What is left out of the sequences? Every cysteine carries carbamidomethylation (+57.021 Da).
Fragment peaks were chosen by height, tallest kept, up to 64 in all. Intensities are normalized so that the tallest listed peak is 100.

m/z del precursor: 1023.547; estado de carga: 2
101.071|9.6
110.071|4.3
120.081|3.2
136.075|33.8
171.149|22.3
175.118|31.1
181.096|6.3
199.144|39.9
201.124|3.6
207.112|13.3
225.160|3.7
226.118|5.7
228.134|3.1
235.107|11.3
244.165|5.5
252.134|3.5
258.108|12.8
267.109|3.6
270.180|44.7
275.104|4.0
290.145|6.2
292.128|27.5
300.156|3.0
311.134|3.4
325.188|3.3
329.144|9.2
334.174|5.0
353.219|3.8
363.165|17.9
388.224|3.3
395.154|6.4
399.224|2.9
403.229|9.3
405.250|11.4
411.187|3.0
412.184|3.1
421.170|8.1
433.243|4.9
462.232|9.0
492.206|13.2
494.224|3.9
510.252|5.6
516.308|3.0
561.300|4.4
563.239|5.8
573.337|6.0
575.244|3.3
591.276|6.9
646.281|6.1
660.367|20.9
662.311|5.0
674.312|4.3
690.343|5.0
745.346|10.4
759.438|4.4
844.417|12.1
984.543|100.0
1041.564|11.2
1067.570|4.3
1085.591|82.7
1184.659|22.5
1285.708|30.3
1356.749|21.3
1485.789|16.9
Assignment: VVAYQEATVTPQVSGIIDR - 99%
Modified residues: none | Theoretical neutral mass: 2045.0793 Da | Share of listed intensity explained: 85% | Bonds covered: 16 of 18
Identified fragments: imm. Q 101.07; imm. Y 136.08; a2 171.15; y1 175.12; b2 199.14; int. TV 201.12; int. AY-CO 207.11; int. PQ 226.12; int. QV 228.13; int. AY 235.11; int. QE 258.11; b3 270.18; y2 290.15; int. YQ 292.13; int. QEA-H2O 311.13; int. PQV 325.19; int. QEA 329.14; int. VAY 334.17; int. AYQ 363.17; int. TVTP 399.22; y3 403.23; a4 405.25; int. YQE 421.17; b4 433.24; int. VAYQ 462.23; int. AYQE 492.21; y4 516.31; b5 561.30; y5 573.34; y6 660.37; b6 690.34; y7 759.44; b8-H2O 844.42; y9 984.54; y10 1085.59; y11 1184.66; y12 1285.71; y13 1356.75; y14 1485.79

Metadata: Proteins were digested with trypsin. MS instrument: Q Exactive. The software merged each recognised isotope cluster into one peak at charge 1.